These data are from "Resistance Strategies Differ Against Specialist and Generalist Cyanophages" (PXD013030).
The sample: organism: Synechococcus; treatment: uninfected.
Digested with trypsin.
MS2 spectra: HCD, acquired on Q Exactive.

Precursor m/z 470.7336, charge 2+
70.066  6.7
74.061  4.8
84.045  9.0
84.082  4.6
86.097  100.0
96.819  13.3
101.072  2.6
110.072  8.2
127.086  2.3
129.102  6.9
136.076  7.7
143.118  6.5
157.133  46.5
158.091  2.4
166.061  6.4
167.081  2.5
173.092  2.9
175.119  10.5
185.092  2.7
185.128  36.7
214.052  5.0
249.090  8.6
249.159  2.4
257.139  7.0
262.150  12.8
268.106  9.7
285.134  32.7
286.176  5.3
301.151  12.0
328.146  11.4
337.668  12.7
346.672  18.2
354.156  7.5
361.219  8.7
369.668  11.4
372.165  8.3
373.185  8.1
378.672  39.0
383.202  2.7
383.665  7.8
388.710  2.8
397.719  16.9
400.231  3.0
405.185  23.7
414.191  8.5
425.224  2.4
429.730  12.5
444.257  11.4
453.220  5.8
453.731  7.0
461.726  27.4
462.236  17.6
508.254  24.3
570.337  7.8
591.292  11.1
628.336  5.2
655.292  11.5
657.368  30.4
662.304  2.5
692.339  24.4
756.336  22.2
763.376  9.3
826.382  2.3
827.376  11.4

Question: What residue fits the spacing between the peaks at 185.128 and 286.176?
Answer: The gap is 101.048, which matches threonine (T), residue mass 101.048.

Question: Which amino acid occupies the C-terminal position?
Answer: Arginine (R)

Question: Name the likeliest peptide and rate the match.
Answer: LATM[Oxidation]M[Oxidation]VSR, secure

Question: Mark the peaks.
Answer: 74.061 is T immonium; 86.097 is L/I immonium; 157.133 is a2; 158.091 is y1-NH3; 173.092 is int. AT; 175.119 is y1; 185.128 is b2; 249.090 is int. TM[Oxidation]; 262.150 is y2; 286.176 is b3; 328.146 is y5^2+; 346.672 is y6-CH4SO^2+; 361.219 is y3; 369.668 is y6-H2O^2+; 378.672 is y6^2+; 405.185 is y7-H2O^2+; 414.191 is y7^2+; 444.257 is y4-CH4SO; 461.726 is parent-H2O^2+; 508.254 is y4; 591.292 is y5-CH4SO; 655.292 is y5; 692.339 is y6-CH4SO; 756.336 is y6; 763.376 is y7-CH4SO; 827.376 is y7

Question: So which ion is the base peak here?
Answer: The peak at m/z 86.097 belongs to L/I immonium, i.e. the immonium ion of leucine or isoleucine.

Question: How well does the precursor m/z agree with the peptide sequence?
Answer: Using the theoretical m/z of 470.7332, one obtains an error of +0.9 ppm.

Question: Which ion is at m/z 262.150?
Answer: The peak at m/z 262.150 is assigned to y2, which represents the last 2 residues (SR), charge 1+.

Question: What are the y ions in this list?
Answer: y1, y2, y3, y4, y5, y6 and y7.